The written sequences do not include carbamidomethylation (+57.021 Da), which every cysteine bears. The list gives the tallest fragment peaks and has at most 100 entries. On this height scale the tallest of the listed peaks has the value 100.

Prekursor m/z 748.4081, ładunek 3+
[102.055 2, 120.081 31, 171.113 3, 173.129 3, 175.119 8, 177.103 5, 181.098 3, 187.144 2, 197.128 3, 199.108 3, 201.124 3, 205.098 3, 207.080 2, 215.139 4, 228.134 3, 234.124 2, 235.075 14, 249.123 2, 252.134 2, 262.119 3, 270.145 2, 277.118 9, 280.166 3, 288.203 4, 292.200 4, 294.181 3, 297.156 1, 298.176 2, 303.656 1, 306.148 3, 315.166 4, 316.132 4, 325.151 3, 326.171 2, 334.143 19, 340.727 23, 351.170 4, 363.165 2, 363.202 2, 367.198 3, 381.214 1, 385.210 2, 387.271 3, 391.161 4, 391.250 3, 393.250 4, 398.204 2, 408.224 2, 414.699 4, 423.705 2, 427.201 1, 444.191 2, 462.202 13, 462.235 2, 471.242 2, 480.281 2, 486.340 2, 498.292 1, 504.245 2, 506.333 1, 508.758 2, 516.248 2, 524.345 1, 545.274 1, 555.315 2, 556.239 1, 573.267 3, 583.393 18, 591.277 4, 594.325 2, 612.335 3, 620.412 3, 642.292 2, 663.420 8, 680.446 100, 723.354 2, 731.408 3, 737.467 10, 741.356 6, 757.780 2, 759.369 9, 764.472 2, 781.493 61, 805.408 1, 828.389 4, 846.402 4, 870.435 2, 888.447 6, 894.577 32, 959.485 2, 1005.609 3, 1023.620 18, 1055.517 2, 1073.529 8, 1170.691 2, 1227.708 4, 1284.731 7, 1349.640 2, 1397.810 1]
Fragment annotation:
m/z 680.446: y6
m/z 781.493: y7
m/z 894.577: y8
m/z 120.081: imm. F
m/z 340.727: y6^2+
m/z 334.143: b3
m/z 1023.620: y9
m/z 583.393: y5
m/z 235.075: b2
m/z 462.202: b4
m/z 277.118: int(FE)
m/z 759.369: b7
m/z 175.119: y1
m/z 1073.529: b11
m/z 663.420: y6-NH3
m/z 1284.731: y12
m/z 741.356: b7-H2O
m/z 177.103: int(GF-CO)
m/z 393.250: int(PPVV)
m/z 316.132: b3-H2O
m/z 846.402: b8
m/z 315.166: int(SVQ)
m/z 215.139: int(IT)
m/z 288.203: y2
m/z 292.200: y5^2+
m/z 1227.708: y11
m/z 828.389: b8-H2O
m/z 391.161: int(GGFE)
m/z 387.271: y3
m/z 171.113: int(LG)
m/z 181.098: int(PT-H2O)
m/z 280.166: int(PTV-H2O)
m/z 205.098: int(GF)
m/z 197.128: int(PV)
m/z 228.134: int(VQ)
m/z 199.108: int(PT)
m/z 1005.609: y9-H2O
m/z 391.250: y7^2+
m/z 262.119: int(GGF)
m/z 306.148: a3
m/z 201.124: int(TV)
m/z 294.181: int(PPV)
m/z 173.129: int(TV-CO)
m/z 764.472: y7-NH3
m/z 1170.691: y10
m/z 270.145: b3-CH4SO
m/z 398.204: b4-CH4SO
m/z 249.123: int(FE-CO)
m/z 555.315: int(PTVSLG)
m/z 444.191: b4-H2O
m/z 642.292: b6-H2O
m/z 207.080: a2
m/z 486.340: y4
m/z 1055.517: b11-H2O
m/z 959.485: b9
m/z 102.055: imm. E
m/z 1349.640: b13
m/z 298.176: int(PTV)
m/z 385.210: int(PTVS)
m/z 187.144: int(IT-CO)
m/z 297.156: int(SVQ-H2O)
m/z 498.292: int(PTVSL)
m/z 1397.810: y13
m/z 506.333: int(PPVVL)
Candidates:
1. M(ox)SVQPTVSLGGFEITPPVVLR, confident
Cleavages seen: 17 of 20
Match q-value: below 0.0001
Protein's organism: Homo sapiens
Neutral mass: 2242.202 Da
Order not shown by the fragments: M1-S2, P5-V7

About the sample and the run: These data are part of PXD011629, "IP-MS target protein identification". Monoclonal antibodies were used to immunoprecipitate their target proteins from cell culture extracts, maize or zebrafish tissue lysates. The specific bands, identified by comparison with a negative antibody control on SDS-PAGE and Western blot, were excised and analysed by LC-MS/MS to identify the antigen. Recorded for this sample: material: SDS-PAGE gel band of immunoprecipitate; treatment: immunoprecipitation with monoclonal antibody; extract: antibody pull-down, in-gel digest. Proteins were digested with trypsin. The data were collected using HCD fragmentation.